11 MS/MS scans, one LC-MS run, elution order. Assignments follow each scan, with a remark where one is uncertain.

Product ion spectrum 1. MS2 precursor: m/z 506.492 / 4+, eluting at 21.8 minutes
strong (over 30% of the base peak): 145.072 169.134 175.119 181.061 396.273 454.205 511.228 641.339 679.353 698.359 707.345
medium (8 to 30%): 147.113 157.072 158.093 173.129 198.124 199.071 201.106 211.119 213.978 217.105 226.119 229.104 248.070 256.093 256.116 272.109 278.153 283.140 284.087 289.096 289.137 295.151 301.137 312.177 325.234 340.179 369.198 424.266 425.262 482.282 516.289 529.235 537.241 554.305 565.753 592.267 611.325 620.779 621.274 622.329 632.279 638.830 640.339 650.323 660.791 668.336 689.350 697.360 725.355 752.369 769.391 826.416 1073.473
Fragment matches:
| m/z | ion |
|---|---|
| 175.12 | y1 |
| 511.23 | b4-18 |
| 641.34 | y5 |
| 707.35 | b6-18 |
| 425.26 | y3 |
| 256.12 | b4-18^2 |
| 312.18 | y2 |
| 1073.47 | y9 |
| 284.09 | b2-18 |
| 725.36 | b6 |
| 158.09 | y1-17 |
| 697.36 | a6 |
| 554.31 | y4 |
| 424.27 | internal ARPV |
| 769.39 | y6 |
| 283.14 | internal PQG |
| 752.37 | y6-17 |
| 537.24 | y9^2 |
| 529.24 | b4 |
| 295.15 | y2-17 |
| 592.27 | y10-18^2 |
Peptide matches:
  (+57.02)-EDARPVPQGSC(+57.02)QSELHR: tentative
  E(+57.02)DARPVPQGSC(+57.02)QSELHR: speculative
  ED(+57.02)ARPVPQGSC(+57.02)QSELHR: speculative
These differ only in where the modification sits.

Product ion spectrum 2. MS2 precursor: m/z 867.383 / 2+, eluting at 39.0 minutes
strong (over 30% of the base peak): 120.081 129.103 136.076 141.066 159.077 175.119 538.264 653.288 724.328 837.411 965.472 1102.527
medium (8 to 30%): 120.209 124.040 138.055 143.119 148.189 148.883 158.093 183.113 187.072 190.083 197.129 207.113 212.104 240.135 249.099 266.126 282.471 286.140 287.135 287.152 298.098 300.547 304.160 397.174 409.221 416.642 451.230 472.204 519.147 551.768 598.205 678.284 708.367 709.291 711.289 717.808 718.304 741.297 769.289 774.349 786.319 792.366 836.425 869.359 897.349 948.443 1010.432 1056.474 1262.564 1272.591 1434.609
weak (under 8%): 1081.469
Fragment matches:
| m/z | ion |
|---|---|
| 538.26 | y4 |
| 837.41 | y7 |
| 724.33 | y6 |
| 1102.53 | y9 |
| 965.47 | y8 |
| 159.08 | a2 |
| 120.08 | Imm-F |
| 653.29 | y5 |
| 897.35 | b7 |
| 286.14 | internal LD(+57.02) |
| 948.44 | y8-17 |
| 741.30 | a6 |
| 187.07 | b2 |
| 287.14 | y2-17 |
| 774.35 | y12^2 |
| 298.10 | internal C(+57.02)H |
| 266.13 | internal HQ |
| 1434.61 | y11 |
| 769.29 | b6 |
| 1262.56 | y10 |
| 718.30 | y11^2+i |
| 1010.43 | b8 |
| 717.81 | y11^2 |
| 472.20 | b4 |
| 304.16 | y2 |
| 451.23 | y3 |
| 551.77 | y9^2 |
| 598.21 | internal D(+57.02)C(+57.02)HQ |
| 869.36 | a7 |
| 709.29 | y11-17^2 |
| 1081.47 | b9 |
Peptide matches:
  GELD(+57.02)C(+57.02)HQLADSFRE: good
Modified residues: carbamidomethylation on D4 and carbamidomethylation on C5 | Calculated mass: 1732.7475 Da | Share of listed intensity explained: 63% | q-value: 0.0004 | Protein's organism: Homo sapiens | Residues the ladder does not order: G1-E2, R13-E14

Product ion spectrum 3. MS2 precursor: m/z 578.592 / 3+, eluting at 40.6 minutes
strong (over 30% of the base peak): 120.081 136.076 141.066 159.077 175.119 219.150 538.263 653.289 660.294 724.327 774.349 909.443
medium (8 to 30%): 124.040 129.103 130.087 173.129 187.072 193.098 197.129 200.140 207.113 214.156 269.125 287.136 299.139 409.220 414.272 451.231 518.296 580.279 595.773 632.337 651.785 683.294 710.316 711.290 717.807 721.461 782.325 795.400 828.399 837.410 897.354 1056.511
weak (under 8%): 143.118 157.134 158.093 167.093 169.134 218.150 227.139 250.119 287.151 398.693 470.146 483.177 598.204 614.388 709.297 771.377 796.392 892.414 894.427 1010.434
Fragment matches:
| m/z | ion |
|---|---|
| 120.08 | Imm-F |
| 538.26 | y4 |
| 653.29 | y5 |
| 159.08 | a2 |
| 660.29 | y10^2 |
| 724.33 | y6 |
| 774.35 | y12^2 |
| 717.81 | y11^2 |
| 287.14 | y2-17 |
| 897.35 | b7 |
| 187.07 | b2 |
| 651.79 | y10-17^2 |
| 580.28 | y9^2 |
| 837.41 | y7 |
| 451.23 | y3 |
| 1010.43 | b8 |
| 598.20 | internal DC(+57.02)H(+57.02)Q |
| 709.30 | y11-17^2 |
| 483.18 | internal C(+57.02)H(+57.02)Q |
| 470.15 | internal DC(+57.02)H(+57.02) |
Peptide matches:
  GELDC(+57.02)H(+57.02)QLADSFRE: fair

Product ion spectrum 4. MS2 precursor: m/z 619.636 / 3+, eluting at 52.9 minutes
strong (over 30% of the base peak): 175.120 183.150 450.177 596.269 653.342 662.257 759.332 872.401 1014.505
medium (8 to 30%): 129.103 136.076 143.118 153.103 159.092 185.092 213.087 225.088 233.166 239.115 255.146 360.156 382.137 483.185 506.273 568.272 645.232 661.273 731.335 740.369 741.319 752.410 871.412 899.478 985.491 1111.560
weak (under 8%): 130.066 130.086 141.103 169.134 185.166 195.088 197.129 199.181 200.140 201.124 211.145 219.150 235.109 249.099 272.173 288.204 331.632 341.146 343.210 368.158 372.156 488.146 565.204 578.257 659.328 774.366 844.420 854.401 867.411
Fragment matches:
| m/z | ion |
|---|---|
| 662.26 | y5 |
| 759.33 | b6 |
| 175.12 | y1 |
| 596.27 | b5 |
| 450.18 | y3 |
| 183.15 | internal IP-28 |
| 136.08 | Imm-Y |
| 213.09 | internal PN(+0.98) |
| 483.19 | b4 |
| 239.12 | b2 |
| 731.34 | a6 |
| 645.23 | y5-17 |
| 185.09 | internal PN(+0.98)-28 |
| 382.14 | internal HED |
| 741.32 | b6-18 |
| 568.27 | a5 |
| 368.16 | b3 |
| 565.20 | y4 |
| 331.63 | y5^2 |
| 854.40 | b7-18 |
| 211.15 | internal IP |
| 488.15 | internal PN(+0.98)C(+57.02)D |
| 578.26 | b5-18 |
Peptide matches:
  THEDLYIIPIPN(+0.98)C(+57.02)DR: firm
Modified residues: deamidation on N12 and carbamidomethylation on C13 | Calculated mass: 1855.8774 Da | Share of listed intensity explained: 45% | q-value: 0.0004 | Protein's organism: Homo sapiens | Residues the ladder does not order: T1-H2, I7-I10, C13-D14

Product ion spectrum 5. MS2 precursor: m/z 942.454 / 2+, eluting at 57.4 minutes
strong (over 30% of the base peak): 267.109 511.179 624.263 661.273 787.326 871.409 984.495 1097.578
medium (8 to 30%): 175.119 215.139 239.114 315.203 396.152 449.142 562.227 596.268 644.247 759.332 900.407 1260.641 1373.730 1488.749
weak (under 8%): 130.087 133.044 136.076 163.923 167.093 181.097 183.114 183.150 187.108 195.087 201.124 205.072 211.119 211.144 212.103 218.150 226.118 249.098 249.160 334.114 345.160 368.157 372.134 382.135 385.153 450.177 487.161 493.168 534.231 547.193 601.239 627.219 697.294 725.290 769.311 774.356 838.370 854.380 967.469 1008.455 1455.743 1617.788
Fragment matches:
| m/z | ion |
|---|---|
| 871.41 | y7 |
| 511.18 | b4 |
| 624.26 | b5 |
| 787.33 | b6 |
| 984.50 | y8 |
| 267.11 | b2 |
| 1097.58 | y9 |
| 661.27 | y5 |
| 1260.64 | y10 |
| 175.12 | y1 |
| 396.15 | b3 |
| 644.25 | y5-17 |
| 596.27 | a5 |
| 239.11 | a2 |
| 759.33 | a6 |
| 900.41 | b7 |
| 1373.73 | y11 |
| 1488.75 | y12 |
| 183.15 | internal IP-28 |
| 854.38 | y7-17 |
| 487.16 | internal PNC(+57.02)D |
| 136.08 | Imm-Y |
| 368.16 | a3 |
| 249.10 | b2-18 |
| 547.19 | y4-17 |
| 697.29 | internal PIPNC(+57.02)D |
| 769.31 | b6-18 |
| 372.13 | internal PNC(+57.02) |
| 212.10 | internal PN |
| 493.17 | b4-18 |
| 774.36 | y6 |
| 133.04 | Imm-C(cam) |
| 1617.79 | y13 |
| 967.47 | y8-17 |
| 450.18 | y3 |
| 382.14 | internal HED |
| 211.14 | internal IP |
Peptide matches:
  (+27.99)-THEDLYIIPIPNC(+57.02)DR: good
Modified residues: formylation on the N-terminus and carbamidomethylation on C13 | Calculated mass: 1882.8883 Da | Share of listed intensity explained: 83% | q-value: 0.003 | Protein's organism: Homo sapiens | Residues the ladder does not order: T1-H2, P11-N12, C13-D14

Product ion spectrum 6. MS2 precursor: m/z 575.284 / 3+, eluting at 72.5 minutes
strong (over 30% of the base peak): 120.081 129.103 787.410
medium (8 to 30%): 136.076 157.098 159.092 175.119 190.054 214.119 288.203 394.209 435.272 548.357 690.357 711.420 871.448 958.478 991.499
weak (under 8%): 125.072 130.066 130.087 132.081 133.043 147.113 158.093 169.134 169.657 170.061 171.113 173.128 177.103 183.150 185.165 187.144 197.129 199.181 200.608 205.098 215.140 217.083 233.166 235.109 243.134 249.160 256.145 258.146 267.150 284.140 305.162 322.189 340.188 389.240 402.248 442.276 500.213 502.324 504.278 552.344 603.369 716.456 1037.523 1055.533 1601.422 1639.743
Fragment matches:
| m/z | ion |
|---|---|
| 120.08 | Imm-F |
| 175.12 | y1 |
| 136.08 | Imm-Y |
| 871.45 | y6 |
| 711.42 | y5 |
| 548.36 | y4 |
| 435.27 | y3 |
| 958.48 | y7 |
| 322.19 | y2 |
| 158.09 | y1-17 |
| 177.10 | a2 |
| 1055.53 | y8 |
| 258.15 | internal GVT |
| 305.16 | y2-17 |
| 133.04 | Imm-C(cam) |
| 1037.52 | y8-18 |
| 205.10 | b2 |
Peptide matches:
  FGVTDFPSC(+57.02)YLLFR with an M+2 precursor: firm
Modified residues: carbamidomethylation on C9 | Calculated mass: 1720.8283 Da | Share of listed intensity explained: 39% | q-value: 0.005 | Protein's organism: Homo sapiens | Residues the ladder does not order: F1-G2, V3-F6

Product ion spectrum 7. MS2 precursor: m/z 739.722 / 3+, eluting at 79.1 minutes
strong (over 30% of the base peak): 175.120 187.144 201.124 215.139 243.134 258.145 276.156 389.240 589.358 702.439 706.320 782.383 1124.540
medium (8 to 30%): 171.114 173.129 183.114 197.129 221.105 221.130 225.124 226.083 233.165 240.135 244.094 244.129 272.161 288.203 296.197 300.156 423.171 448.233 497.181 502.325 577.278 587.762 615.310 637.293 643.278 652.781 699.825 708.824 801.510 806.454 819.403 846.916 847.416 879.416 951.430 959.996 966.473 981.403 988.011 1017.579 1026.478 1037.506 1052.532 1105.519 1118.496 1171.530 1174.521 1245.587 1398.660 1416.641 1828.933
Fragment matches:
| m/z | ion |
|---|---|
| 215.14 | a2 |
| 258.15 | y2-18 |
| 243.13 | b2 |
| 589.36 | y5 |
| 389.24 | y3 |
| 702.44 | y6 |
| 276.16 | y2 |
| 502.33 | y4 |
| 988.01 | y16^2 |
| 1052.53 | y17^2 |
| 708.82 | b11^2 |
| 615.31 | y10-18^2 |
| 801.51 | y7 |
| 1416.64 | b11 |
| 225.12 | b2-18 |
| 699.83 | b11-18^2 |
| 1828.93 | b15 |
Peptide matches:
  IETELRDIC(+57.02)ND(+57.02)VLSLLEK: speculative
  IETE(+57.02)LRDIC(+57.02)NDVLSLLEK: speculative
  IETELRD(+57.02)IC(+57.02)NDVLSLLEK: speculative
These differ only in where the modification sits.

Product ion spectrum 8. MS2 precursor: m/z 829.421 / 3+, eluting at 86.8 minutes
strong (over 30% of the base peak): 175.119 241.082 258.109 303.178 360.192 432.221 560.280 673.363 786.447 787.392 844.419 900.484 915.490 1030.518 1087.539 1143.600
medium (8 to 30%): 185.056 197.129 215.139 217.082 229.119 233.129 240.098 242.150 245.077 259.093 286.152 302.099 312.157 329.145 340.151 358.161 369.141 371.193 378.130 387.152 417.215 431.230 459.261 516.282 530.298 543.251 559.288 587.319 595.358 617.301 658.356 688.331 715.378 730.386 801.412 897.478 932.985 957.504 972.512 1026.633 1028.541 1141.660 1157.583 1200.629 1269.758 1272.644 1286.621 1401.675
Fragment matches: none made
Peptide matches: no confident match

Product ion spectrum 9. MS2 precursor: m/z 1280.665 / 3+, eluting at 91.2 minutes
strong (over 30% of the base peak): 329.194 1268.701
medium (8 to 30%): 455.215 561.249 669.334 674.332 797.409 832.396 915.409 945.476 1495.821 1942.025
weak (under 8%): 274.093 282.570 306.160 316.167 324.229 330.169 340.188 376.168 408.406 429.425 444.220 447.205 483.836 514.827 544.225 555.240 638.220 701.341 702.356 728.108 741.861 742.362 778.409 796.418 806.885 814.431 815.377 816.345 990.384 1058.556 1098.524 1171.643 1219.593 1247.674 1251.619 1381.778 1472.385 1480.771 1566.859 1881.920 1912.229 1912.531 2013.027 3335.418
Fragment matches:
| m/z | ion |
|---|---|
| 1268.70 | y11 |
| 329.19 | y3 |
| 1942.03 | y17 |
| 669.33 | y6 |
| 832.40 | y7 |
| 674.33 | internal PFMANI |
| 455.22 | internal PELD |
| 945.48 | y8 |
| 561.25 | internal PFMAN |
| 797.41 | b7-17 |
| 1495.82 | y13 |
| 447.21 | internal APFM |
| 1058.56 | y9 |
| 2013.03 | y18 |
| 1566.86 | y14 |
| 814.43 | b7 |
| 324.23 | internal IPL |
| 701.34 | b6 |
| 1171.64 | y10 |
| 376.17 | internal PFM |
| 1881.92 | b17-17 |
| 1381.78 | y12 |
| 742.36 | b13-17^2 |
| 796.42 | b7-18 |
| 1251.62 | b11-17 |
| 815.38 | b14^2 |
| 806.89 | b14-17^2 |
| 555.24 | b5-18 |
| 741.86 | b13-18^2 |
| 316.17 | internal APF |
| 340.19 | internal IPE |
| 444.22 | y4 |
Peptide matches:
  QLESN(+0.98)KIPELDMTEVVAPFMANIPLLLYPQDGPR: good
Modified residues: deamidation on N5 | Calculated mass: 3838.9525 Da | Share of listed intensity explained: 80% | Protein's organism: Homo sapiens | Residues the ladder does not order: Q1-K6, P8-E14, P18-M20, P29-Q30, G32-R34

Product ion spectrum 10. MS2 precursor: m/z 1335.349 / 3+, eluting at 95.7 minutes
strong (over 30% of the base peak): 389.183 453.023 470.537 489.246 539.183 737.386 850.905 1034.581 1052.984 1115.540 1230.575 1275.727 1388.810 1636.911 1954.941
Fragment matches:
| m/z | ion |
|---|---|
| 1034.58 | y9 |
| 737.39 | y6 |
| 1275.73 | y12 |
| 1388.81 | y13 |
| 1115.54 | b9 |
| 850.91 | b14^2 |
| 1230.58 | b10 |
| 1636.91 | y15 |
| 1052.98 | b17^2 |
| 489.25 | internal VNFQ |
Peptide matches:
  LMEDLDRNKDQEVNFQEYVTFLGALALIYNEALK with an M+1 precursor: good
Modified residues: none | Calculated mass: 4002.0085 Da | Share of listed intensity explained: 73% | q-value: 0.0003 | Protein's organism: Homo sapiens | Residues the ladder does not order: L1-K9, Q11-N14, F15-E17, Y18-V19, T20-F21, G23-L25, A26-I28, Y29-K34

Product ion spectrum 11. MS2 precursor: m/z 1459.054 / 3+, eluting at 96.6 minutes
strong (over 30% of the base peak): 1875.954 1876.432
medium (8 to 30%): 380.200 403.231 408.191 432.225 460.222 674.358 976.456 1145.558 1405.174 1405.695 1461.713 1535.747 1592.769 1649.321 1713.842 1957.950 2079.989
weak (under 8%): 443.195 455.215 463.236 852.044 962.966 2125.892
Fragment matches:
| m/z | ion |
|---|---|
| 1876.43 | y32^2 |
| 674.36 | y5 |
| 1145.56 | y20^2 |
| 1405.17 | y24^2 |
| 1957.95 | y33^2 |
| 1713.84 | y29^2 |
| 1592.77 | y27^2 |
| 460.22 | b4 |
| 1649.32 | y28^2 |
| 976.46 | y17^2 |
| 408.19 | internal PFY |
| 403.23 | y3 |
| 1461.71 | y25^2 |
| 2079.99 | y35^2 |
| 432.23 | a4 |
| 443.20 | b4-17 |
| 455.22 | internal PEVE |
Peptide matches:
  TNPFYPEVELN(+0.98)FISVFWPQLPNGLEAAYEFADRDEVR with an M+1 precursor: good
Modified residues: deamidation on N11 | Calculated mass: 4373.0957 Da | Share of listed intensity explained: 75% | Protein's organism: Homo sapiens | Residues the ladder does not order: T1-N2, P3-F4, P6-V8, N11-F12, S14-W17, P18-L20, P21-D32, R33-D34, E35-R37

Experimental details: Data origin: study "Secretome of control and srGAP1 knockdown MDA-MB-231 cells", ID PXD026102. The sample under study is from Homo sapiens. Sample conditions: strain: MDA-MB-231; material: conditioned medium (secretome); health: breast cancer; time: 48 h conditioning. Protein cleavage by trypsin. Instrument for these spectra: Q Exactive HF.